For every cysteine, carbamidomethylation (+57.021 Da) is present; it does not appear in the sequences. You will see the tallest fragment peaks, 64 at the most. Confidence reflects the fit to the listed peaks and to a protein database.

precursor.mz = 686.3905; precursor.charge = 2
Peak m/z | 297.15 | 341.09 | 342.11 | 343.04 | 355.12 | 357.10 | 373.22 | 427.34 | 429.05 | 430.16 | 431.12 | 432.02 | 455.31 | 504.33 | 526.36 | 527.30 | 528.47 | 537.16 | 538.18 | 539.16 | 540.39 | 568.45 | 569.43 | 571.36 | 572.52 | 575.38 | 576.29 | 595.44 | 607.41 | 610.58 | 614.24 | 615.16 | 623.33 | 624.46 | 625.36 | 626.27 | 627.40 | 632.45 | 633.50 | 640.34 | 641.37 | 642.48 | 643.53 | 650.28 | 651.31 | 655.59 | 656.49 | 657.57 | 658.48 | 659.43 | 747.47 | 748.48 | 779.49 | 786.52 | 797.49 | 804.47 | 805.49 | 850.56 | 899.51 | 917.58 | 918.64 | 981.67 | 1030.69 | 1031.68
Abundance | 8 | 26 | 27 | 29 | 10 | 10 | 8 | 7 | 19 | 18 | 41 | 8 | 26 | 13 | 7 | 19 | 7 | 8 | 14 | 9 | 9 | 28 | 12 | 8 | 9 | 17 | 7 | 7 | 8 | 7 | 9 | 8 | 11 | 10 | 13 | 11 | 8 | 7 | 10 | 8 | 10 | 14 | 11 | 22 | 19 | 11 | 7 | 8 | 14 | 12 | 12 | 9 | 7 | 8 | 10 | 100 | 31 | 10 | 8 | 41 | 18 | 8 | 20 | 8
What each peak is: y4 at 504.33, y5 at 575.38, y7 at 747.47, y8 at 804.47, y9 at 917.58, y10 at 1030.69, y11^2 at 572.52, b4 at 455.31, b5 at 568.45, b6 at 625.36, b8 at 797.49, b10 at 981.67, y3-H2O at 373.22, y8-H2O at 786.52, y9-H2O at 899.51, b6-H2O at 607.41, b8-H2O at 779.49, b9-H2O at 850.56, a4 at 427.34, a5 at 540.39, b5 iso1 at 569.43, y5 iso1 at 576.29, y8 iso1 at 805.49, y9 iso1 at 918.64, y10 iso1 at 1031.68
Peptide: N[+0.9840]LILIGATAIEDK, probability 0.98
PTMs: deamidation on N1
Elemental formula: C61H106N14O21
Explained intensity: 47%
From protein: Phospholipid-transporting ATPase DRS2 (DRS2, P39524)
Taxon: Saccharomyces cerevisiae
Neutral mass: 1370.766 Da

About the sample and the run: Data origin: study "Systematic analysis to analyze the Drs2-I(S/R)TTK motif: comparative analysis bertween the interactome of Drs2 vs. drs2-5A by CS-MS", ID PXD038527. Derived from Saccharomyces cerevisiae. Cryogenic lysis, DSSO crosslinking, GFP-Trap pull-down with stringent urea washes, on-bead reduction, alkylation and trypsin digestion, desalting; nanoLC C18 reversed-phase on LTQ-Orbitrap Velos Pro, positive mode, DDA top-20 CID. Sample details: material: cells; treatment: DSSO crosslinking 2.5 mM; extract: GFP-Trap pull-down. Peptides were produced with trypsin as the protease. The instrument in this experiment was LTQ Orbitrap Velos; ions were fragmented by CID. Fragment masses are of low resolution, good to about 0.5 m/z.